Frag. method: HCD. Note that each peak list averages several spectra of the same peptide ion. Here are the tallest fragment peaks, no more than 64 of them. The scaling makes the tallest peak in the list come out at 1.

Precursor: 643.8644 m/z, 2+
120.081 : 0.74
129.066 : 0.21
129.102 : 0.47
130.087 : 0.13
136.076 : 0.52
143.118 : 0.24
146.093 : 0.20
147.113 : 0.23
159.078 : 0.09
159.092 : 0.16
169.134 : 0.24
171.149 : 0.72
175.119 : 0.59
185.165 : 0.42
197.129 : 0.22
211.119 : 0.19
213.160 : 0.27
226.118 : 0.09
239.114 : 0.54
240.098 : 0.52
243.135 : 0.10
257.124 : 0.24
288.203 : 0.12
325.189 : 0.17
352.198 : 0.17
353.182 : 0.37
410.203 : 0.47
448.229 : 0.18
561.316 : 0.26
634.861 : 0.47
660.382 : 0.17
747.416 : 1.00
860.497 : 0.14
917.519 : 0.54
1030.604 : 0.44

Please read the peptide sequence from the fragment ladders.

The 2+ precursor ion, m/z 643.8644, has neutral mass 1285.714 Da.

The y ions, taken from the C-terminus, build up from water plus a proton (19.018):
y1 175.119: +156.101 = R
y3 448.229: +273.110 = a gap, perhaps S + W
y4 561.316: +113.087 = L/I
y5 660.382: +99.066 = V
y6 747.416: +87.034 = S
y7 860.497: +113.081 = L/I
y8 917.519: +57.022 = G
y9 1030.604: +113.085 = L/I
Remaining mass between the last y ion and MH+: 256.12 = a mass that would fit Q + Q

Combined: <256.12>LGLSVL<273.110>R. These steps give only the mass of each gap. Each L may be isoleucine.

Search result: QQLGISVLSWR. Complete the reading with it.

256.12 = QQ (calculated 256.117)
273.110 = SW (calculated 273.111)
Its calculated mass is 1285.714 Da, and the precursor gives 1285.714.

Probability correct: 99%
Ion assignments: 159.092 = imm(W), 175.119 = y1, 185.165 = internal-VL-CO, 213.160 = internal-VL, 239.114 = b2-H2O, 240.098 = b2-NH3, 257.124 = b2, 352.198 = b3-H2O, 353.182 = b3-NH3, 410.203 = b4-NH3, 448.229 = y3, 561.316 = y4, 634.861 = precursor-H2O 2+, 660.382 = y5, 747.416 = y6, 860.497 = y7, 917.519 = y8, 1030.604 = y9